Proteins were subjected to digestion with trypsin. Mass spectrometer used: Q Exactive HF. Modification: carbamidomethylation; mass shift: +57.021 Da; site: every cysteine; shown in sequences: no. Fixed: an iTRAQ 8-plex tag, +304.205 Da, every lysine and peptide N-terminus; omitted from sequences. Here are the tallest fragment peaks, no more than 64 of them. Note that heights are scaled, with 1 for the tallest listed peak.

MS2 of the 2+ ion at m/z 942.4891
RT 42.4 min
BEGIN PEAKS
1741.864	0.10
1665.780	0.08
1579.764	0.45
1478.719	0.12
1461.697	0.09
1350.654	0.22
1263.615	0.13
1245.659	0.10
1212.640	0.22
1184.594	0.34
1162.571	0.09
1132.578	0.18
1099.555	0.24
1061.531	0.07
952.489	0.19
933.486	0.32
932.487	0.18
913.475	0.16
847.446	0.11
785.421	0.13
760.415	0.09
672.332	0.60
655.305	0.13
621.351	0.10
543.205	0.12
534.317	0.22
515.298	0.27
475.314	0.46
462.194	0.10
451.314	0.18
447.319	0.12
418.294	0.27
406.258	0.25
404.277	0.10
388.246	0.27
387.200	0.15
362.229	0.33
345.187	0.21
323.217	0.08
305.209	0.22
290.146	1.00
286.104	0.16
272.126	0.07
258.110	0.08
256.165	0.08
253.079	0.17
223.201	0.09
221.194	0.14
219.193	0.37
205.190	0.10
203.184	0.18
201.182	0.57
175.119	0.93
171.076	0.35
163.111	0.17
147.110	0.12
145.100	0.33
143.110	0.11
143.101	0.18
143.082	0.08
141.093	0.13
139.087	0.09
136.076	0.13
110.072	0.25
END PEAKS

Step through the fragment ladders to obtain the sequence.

Since the precursor at m/z 942.4891 has charge 2+, its neutral mass is 1882.964 Da.

From the C-terminus, the y series, with water plus one proton (19.018) as its origin:
y1 175.119: +156.101 = R
y2 290.146: +115.027 = D
y4 462.194: +172.048 = a gap that fits D + G (order open)
y6 672.332: +210.138 = a gap that fits L/I + P (order open)
y7 785.421: +113.089 = L/I
y8 932.487: +147.066 = F
y9 1061.531: +129.044 = E
y10 1162.571: +101.040 = T
y11 1263.615: +101.044 = T
y12 1350.654: +87.039 = S
y13 1478.719: +128.065 = Q
MH+ minus the last y ion: 405.25 = T with the terminal +304.21

b series, read from the N-terminus, beginning at a proton (1.007):
b1 406.258: +405.251 = T with the terminal +304.21
b2 534.317: +128.059 = Q
b3 621.351: +87.034 = S
b(n) 952.489: +331.138 = an unassigned stretch
b(n) 1099.555: +147.066 = F
b(n) 1212.640: +113.085 = L/I

So far the sequence reads TQSTTEFL{210.138}{172.048}DR, with masses in place of the unread parts. Any L could be I.

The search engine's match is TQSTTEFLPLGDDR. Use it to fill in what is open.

PL accounts for the 210.138 gap (calc. 210.137).
GD accounts for the 172.048 gap (calc. 172.048).
The peptide's calculated mass is 1882.958 Da.

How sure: firm, 99%
Matched peaks: y1 = 175.119, y2 = 290.146, b1 = 406.258, y4 = 462.194, b2 = 534.317, b3 = 621.351, y6-NH3 = 655.305, y6 = 672.332, y7 = 785.421, y8 = 932.487, precursor-H2O++ = 933.486, b6 = 952.489, y9 = 1061.531, b7 = 1099.555, y10 = 1162.571, b8 = 1212.640, y11 = 1263.615, y12 = 1350.654, y13-NH3 = 1461.697, y13 = 1478.719